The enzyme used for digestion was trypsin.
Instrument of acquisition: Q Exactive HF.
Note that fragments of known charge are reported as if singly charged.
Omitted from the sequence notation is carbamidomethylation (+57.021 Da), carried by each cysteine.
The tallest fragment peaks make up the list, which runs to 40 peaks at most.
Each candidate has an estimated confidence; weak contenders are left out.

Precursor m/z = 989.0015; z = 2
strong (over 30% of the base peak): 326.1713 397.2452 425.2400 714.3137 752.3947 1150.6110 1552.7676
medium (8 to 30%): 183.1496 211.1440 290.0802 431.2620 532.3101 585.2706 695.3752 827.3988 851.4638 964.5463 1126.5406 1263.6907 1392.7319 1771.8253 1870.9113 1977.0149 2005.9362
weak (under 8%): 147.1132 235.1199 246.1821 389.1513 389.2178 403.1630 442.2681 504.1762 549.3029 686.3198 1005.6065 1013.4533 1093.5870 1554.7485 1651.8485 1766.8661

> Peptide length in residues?
18 residues.

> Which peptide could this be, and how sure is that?
PLDVCEIGELVGYTGQVK (99%)

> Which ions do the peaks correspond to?
y1+ at 147.1132; a2+ at 183.1496; b2+ at 211.1440; y2+ at 246.1821; internal CE at 290.0802; b3+ at 326.1713; internal VCE at 389.1513; a4+ at 397.2452; internal CEI at 403.1630; b4+ at 425.2400; y4+ at 431.2620; internal DVCE at 504.1762; y5+ at 532.3101; b5+ at 585.2706; a6+ at 686.3198; y6+ at 695.3752; b6+ at 714.3137; y7+ at 752.3947; b7+ at 827.3988; y8+ at 851.4638; y9+ at 964.5463; b9+ at 1013.4533; y10+ at 1093.5870; b10+ at 1126.5406; y11+ at 1150.6110; y12+ at 1263.6907; y13+ at 1392.7319; y14+ at 1552.7676; y15+ at 1651.8485; y16+ at 1766.8661; p+ at 1977.0149

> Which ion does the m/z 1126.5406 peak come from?
What appears at m/z 1126.5406 is b10+, namely the first 10 residues (PLDVCEIGEL), charge 1+.